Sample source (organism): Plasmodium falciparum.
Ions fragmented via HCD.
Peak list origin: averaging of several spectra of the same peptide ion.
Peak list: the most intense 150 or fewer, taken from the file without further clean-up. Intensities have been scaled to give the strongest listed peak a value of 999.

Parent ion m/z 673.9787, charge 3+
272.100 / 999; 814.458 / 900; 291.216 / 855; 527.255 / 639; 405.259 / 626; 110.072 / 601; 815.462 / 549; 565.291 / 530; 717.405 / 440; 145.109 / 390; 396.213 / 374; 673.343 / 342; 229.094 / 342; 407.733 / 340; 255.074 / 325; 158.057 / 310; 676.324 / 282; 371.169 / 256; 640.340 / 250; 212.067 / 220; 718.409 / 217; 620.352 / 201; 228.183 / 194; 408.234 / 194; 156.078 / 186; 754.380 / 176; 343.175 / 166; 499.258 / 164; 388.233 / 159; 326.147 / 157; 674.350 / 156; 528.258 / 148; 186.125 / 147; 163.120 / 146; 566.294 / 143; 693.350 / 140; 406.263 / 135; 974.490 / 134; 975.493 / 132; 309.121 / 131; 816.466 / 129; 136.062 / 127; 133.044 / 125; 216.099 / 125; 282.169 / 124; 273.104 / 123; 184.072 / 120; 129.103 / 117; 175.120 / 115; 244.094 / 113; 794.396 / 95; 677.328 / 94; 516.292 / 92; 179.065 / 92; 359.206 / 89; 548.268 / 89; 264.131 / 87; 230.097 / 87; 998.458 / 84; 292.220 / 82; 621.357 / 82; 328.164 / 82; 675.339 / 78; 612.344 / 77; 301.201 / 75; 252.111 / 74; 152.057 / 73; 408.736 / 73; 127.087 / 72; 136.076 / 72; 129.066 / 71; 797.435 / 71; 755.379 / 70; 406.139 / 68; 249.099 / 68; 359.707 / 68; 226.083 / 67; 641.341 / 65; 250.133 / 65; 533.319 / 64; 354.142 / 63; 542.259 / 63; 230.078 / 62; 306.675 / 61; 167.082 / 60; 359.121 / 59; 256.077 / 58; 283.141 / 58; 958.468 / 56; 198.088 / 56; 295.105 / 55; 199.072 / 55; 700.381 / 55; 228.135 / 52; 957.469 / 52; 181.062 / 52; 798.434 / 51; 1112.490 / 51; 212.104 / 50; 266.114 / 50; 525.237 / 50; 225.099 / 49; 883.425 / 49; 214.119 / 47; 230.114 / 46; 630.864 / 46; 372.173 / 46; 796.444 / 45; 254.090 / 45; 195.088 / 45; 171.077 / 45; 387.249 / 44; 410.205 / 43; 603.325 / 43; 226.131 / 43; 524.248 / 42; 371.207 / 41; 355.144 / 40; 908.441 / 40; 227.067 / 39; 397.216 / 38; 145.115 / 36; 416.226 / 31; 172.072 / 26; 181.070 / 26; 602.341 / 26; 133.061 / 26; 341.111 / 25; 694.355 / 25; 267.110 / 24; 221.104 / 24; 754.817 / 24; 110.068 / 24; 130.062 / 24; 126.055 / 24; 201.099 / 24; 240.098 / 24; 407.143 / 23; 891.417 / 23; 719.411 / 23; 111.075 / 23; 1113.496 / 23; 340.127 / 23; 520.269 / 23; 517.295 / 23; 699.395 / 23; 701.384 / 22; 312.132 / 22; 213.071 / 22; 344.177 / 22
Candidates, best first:
#1 (+144.10)-HNMINEDNNTQC(+57.02)NK(+144.10)	99%
Elemental formula: C74[13C]6H130N26[15N]2O29S2 | Backbone bonds with an ion: 13 of 13 | Order taken from the database: none
Fragment matches: y1 291.216; b3 527.255; y2 405.259; H immonium 110.072; y3 565.291; tag ion 145.109; b2 396.213; y4-17 676.324; b4 640.340; b5 754.380; a3 499.258; y2-17 388.233; b3 iso1 528.258; y3 iso1 566.294; y4 693.350; y2 iso1 406.263; C(cam) immonium 133.044; b1 282.169; y5 794.396; y4-17 iso1 677.328; y3-17 548.268; b3(2+) 264.131; b7 998.458; y1 iso1 292.220; y4-18 675.339; a4 612.344; b5 iso1 755.379; b4 iso1 641.341; int NED 359.121; b8 1112.490; b6 883.425; y2-18 387.249; y6 908.441; b2 iso1 397.216; int NED-18 341.111; y4 iso1 694.355; y6-17 891.417; H immonium iso1 111.075; b8 iso1 1113.496